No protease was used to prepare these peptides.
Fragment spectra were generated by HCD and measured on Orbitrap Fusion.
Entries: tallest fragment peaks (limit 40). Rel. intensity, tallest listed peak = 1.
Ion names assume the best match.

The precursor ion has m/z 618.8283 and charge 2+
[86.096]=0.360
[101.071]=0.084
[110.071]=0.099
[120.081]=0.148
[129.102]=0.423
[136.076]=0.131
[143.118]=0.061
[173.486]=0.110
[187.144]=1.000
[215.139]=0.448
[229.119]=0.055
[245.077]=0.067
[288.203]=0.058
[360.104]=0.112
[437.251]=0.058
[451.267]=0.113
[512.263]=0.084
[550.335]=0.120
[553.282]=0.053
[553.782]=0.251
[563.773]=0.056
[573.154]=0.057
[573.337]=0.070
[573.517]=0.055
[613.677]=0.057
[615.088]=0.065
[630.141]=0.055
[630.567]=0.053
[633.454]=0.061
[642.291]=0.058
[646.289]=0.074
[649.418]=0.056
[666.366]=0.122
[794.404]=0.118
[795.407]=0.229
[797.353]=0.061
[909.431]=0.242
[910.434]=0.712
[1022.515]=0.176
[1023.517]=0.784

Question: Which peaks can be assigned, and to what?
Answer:
y2 +RL	288.203
y3 +Y	451.267
y4 +V	550.335
y6 +ED	794.404
y7 +D	909.431
y8 +I	1022.515
b2 +TL	215.139
b9²⁺	553.282
a2	187.144
int. ID	229.119
int. DE	245.077
int. DED	360.104
imm. L/I	86.096
imm. Y	136.076

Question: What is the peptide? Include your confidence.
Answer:
1. TLIDEDVYRL - 99%

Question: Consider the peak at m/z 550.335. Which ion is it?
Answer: The peak at m/z 550.335 belongs to y4, i.e. the last 4 residues (VYRL), charge 1+.

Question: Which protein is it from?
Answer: Acidic fibroblast growth factor intracellular-binding protein (FIBP, O43427), residues 13 to 22.